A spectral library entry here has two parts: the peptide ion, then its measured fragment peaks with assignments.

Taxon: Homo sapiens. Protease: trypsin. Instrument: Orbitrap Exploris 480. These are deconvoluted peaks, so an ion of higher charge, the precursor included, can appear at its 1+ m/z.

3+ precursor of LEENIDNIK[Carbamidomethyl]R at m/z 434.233
141.103 4
147.113 26
157.097 3
175.119 35 y1
177.102 100
196.108 4
197.128 4
199.180 15
200.139 9
212.140 5
213.086 5
215.139 29 a2
222.123 17
226.082 8
230.150 7
231.097 5
240.134 5
241.082 5
243.133 13 b2
244.093 9
245.093 5
259.092 5
260.197 15
277.085 6
288.134 5
298.158 6
333.155 8
355.125 7
360.235 11 y2
380.205 7
385.197 5
388.119 3
402.716 4
403.218 5
412.204 15
417.196 4
422.725 5
472.277 10
473.320 4 y3
480.191 4
520.778 7 y8-18^2+
529.783 6 y8^2+
530.338 4
536.275 19
536.803 4
551.795 5
556.786 5
583.306 11
585.300 5 y9-18^2+
587.362 16 y4
594.339 6
595.307 5
600.335 7
609.234 6
645.367 7
647.306 16
664.332 15
702.390 30 y5
731.366 5
747.391 3
815.474 7 y6
843.438 13
844.443 20
862.453 8
Conf.: strong

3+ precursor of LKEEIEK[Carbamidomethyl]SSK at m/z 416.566
130.086 38 y1-17
130.099 8
130.106 42
141.102 23
147.113 49 y1
169.097 20
175.119 65
186.124 28
195.076 10
195.112 9
197.165 9
213.087 12
213.123 12
215.139 16 EI-28 internal
225.160 11 b2-17
231.098 48 EE-28 internal
234.145 37 y2
240.134 28 KE-18 internal
241.082 25 EE-18 internal
242.187 31 b2
243.134 16 EI internal
252.134 9
258.144 9 KE internal
259.093 43 EE internal
280.129 19
286.140 13
288.203 16
293.184 22
303.167 8 y3-18
318.171 10 y5^2+
321.177 73 y3
354.166 8
358.190 10
373.197 18
374.714 12 y6^2+
378.872 20 y9^3+
401.559 17
430.231 11 y7-18^2+
461.272 12
463.234 10
472.240 29
482.257 10 b4-18
485.746 13
488.284 10 y4-18
494.751 76 y8-18^2+
500.271 20 b4
503.756 44 y8^2+
506.293 61 y4
528.270 10
536.783 8
545.293 10
550.285 10
559.292 31 y9-17^2+
567.804 100 y9^2+
590.314 9
617.325 29 y5-18
619.269 9
635.335 74 y5
720.316 11
748.420 59 y6
859.450 17 y7-18
877.461 34 y7
988.491 9 y8-18
1006.504 32 y8
Conf.: strong

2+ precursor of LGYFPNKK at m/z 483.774
157.061 2
165.102 16
171.113 20 b2
175.119 3
184.108 3 PN-28 internal
193.097 10 GY-28 internal
195.076 2
197.128 2
199.180 6
202.082 4
209.092 4
212.103 14 PN internal
215.139 4
221.092 6 GY internal
226.119 10
230.150 2
243.146 6 NK internal
244.129 5
251.150 4
259.108 3
261.155 13
275.208 12 y2
276.134 4
283.144 20 YF-28 internal
289.155 3
311.139 4 YF internal
317.190 6 y5^2+
323.171 6
334.176 16 b3
340.198 26 PNK internal
358.209 4
374.239 2
389.251 7 y3
398.720 9 y6^2+
427.232 19 y7^2+
430.728 3
453.249 4
468.292 5 y4-18
469.276 10 y4-17
486.303 100 y4
487.265 5 FPNK internal
503.283 3
578.308 4
586.320 2
586.821 8
615.364 5
616.353 3
633.372 41 y5
642.338 7
650.850 5
686.317 2
725.374 3
796.348 2
796.434 20 y6
797.349 3
798.406 4
799.401 5
836.428 4 y7-17
853.456 66 y7
860.447 10
909.432 3
910.433 5
911.490 3
1023.520 2
Conf.: very strong